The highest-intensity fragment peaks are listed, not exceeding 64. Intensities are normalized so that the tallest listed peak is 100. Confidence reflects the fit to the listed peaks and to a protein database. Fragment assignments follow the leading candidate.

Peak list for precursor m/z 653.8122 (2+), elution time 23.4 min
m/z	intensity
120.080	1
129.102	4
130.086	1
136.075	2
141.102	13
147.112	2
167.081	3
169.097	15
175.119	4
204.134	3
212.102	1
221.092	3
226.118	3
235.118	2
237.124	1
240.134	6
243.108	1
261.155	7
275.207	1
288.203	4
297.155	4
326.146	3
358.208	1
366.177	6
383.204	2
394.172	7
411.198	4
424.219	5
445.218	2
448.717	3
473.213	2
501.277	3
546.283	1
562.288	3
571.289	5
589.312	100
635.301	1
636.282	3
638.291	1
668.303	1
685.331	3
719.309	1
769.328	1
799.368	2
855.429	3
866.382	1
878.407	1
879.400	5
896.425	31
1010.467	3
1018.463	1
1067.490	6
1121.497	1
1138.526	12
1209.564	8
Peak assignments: y1 147.11 | y2 204.13 | y3 261.16 | y4 424.22 | y5 571.29 | y6 685.33 | y7 799.37 | y8 896.43 | y8++ 448.72 | y9 1010.47 | y10 1067.49 | y11 1138.53 | y12 1209.56 | b2 169.10 | b3 240.13 | b4 297.16 | b5 411.20 | y1-H2O 129.10 | y1-NH3 130.09 | y6-NH3 668.30 | y8-NH3 879.40 | y11-NH3 1121.50 | b5-NH3 394.17 | b8-NH3 719.31 | b9-NH3 866.38 | a2 141.10 | a5 383.20 | internal NP 212.10 | internal YG 221.09 | internal AGN 243.11 | internal NPN 326.15 | internal PNNF 473.21 | immonium F 120.08 | immonium Y 136.08
Candidate sequences:
  PAAGNPNNFYGGK, probability 99%
Molecular formula: C58H83N17O18; Mass error: -0.3 ppm; Matched intensity: 54%; Bonds covered: 12 of 12; Observed mass: 1305.610 Da; Order taken from the database: none

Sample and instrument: The material is from Flavobacterium johnsoniae UW101. Experimental condition: strain: UW101; extract: SDS-PAGE gel bands, trypsin digest. Proteins were digested with trypsin. The instrument was Orbitrap Fusion Lumos.